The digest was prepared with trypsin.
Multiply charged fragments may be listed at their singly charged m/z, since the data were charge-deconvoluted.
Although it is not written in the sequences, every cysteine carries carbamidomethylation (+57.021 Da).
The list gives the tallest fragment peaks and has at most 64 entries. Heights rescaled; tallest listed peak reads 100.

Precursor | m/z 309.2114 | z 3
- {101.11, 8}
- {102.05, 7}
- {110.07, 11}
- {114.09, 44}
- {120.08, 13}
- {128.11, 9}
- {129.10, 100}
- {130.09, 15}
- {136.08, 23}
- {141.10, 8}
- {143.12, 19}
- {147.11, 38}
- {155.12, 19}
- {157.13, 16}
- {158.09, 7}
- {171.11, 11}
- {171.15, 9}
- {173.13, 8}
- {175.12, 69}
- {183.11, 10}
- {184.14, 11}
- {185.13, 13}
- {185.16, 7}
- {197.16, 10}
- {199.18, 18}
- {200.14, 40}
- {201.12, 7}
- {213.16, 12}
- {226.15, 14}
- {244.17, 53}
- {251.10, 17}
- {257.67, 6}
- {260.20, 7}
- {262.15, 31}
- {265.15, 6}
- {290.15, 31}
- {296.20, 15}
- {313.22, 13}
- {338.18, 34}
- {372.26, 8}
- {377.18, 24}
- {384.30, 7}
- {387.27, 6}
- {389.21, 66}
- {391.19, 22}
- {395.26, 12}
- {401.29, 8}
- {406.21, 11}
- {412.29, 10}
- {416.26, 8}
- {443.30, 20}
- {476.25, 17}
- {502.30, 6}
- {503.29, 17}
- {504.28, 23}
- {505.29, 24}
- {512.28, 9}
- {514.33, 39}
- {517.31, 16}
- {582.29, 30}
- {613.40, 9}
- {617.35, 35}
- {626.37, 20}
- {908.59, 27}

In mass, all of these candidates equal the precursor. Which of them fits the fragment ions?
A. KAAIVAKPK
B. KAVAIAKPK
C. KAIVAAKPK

Answer: C
b and y ion matches: 5 for A, 5 for B and 10 for C.

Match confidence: 0.99
Ion assignments:
m/z 147.11: y1
m/z 244.17: y2
m/z 372.26: y3
m/z 443.30: y4
m/z 514.33: y5
m/z 257.67: y5^2+
m/z 613.40: y6
m/z 200.14: b2
m/z 313.22: b3
m/z 412.29: b4
m/z 129.10: y1-H2O
m/z 130.09: y1-NH3
m/z 226.15: y2-H2O
m/z 183.11: b2-NH3
m/z 296.20: b3-NH3
m/z 395.26: b4-NH3
m/z 101.11: a1
m/z 384.30: a4